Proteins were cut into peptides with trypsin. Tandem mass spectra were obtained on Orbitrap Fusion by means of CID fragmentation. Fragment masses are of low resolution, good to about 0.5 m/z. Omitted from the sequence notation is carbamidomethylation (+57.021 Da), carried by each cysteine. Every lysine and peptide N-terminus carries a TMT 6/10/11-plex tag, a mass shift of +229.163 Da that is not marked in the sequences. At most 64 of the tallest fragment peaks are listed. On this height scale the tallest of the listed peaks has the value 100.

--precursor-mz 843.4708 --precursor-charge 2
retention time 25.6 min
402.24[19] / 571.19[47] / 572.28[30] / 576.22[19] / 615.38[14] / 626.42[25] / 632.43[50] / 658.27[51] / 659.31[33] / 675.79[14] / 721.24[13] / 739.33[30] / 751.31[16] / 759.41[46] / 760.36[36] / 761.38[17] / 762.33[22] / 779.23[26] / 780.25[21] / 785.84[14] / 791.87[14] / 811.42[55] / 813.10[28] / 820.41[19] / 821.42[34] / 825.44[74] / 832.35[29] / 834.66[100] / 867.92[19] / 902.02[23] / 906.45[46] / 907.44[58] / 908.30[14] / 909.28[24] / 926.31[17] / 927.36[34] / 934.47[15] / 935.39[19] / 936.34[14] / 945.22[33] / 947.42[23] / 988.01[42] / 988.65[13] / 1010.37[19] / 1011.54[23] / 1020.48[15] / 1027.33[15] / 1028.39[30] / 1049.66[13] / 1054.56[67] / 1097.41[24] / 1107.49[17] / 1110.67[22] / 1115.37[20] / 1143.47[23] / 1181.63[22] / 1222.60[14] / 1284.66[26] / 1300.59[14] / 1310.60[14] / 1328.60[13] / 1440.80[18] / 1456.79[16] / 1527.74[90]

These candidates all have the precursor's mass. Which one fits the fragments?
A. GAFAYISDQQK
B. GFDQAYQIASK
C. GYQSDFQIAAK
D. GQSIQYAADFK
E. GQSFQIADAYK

A.

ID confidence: 99%
Ions assigned: 1054.56 = b8; 632.43 = y3; 739.33 = b5; 947.42 = y6; 1181.63 = y8; 1110.67 = y7; 576.22 = b4; 1310.60 = b10; 615.38 = y3-NH3; 1328.60 = y9